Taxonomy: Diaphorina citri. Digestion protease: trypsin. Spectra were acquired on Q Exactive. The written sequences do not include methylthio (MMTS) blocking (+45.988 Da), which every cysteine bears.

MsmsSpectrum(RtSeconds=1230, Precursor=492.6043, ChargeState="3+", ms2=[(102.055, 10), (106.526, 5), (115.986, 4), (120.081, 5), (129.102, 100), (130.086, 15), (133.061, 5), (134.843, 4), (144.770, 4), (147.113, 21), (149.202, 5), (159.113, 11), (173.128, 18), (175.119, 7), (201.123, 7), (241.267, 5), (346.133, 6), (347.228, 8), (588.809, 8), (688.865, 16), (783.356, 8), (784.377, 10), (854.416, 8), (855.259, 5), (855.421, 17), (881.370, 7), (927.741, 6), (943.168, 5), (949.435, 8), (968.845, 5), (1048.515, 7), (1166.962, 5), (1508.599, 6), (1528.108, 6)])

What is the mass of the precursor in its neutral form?
It comes to 1474.791 Da, via (m/z − 1.00728) × 3.

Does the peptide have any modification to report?
No modification to report.

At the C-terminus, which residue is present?
Lysine, written K.

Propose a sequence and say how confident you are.
VSLKVDKEDDSLK, probability 0.99

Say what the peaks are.
129.102: y1-H2O, 147.113: y1, 688.865: y12^2, 130.086: y1-NH3, 159.113: a2, 102.055: Imm-E, 588.809: y10^2, 347.228: y3, 1048.515: y9

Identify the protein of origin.
LOW QUALITY PROTEIN: apolipophorins-like (LOC103505251, A0A3Q0IJI9), residues 568 to 580.

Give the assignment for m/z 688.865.
For m/z 688.865, the assignment is y12^2: the last 12 residues (SLKVDKEDDSLK), charge 2+.

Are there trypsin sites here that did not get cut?
Number missed: 2, directly after K4 and K7.

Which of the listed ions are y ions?
y1, y3, y9, y10 and y12.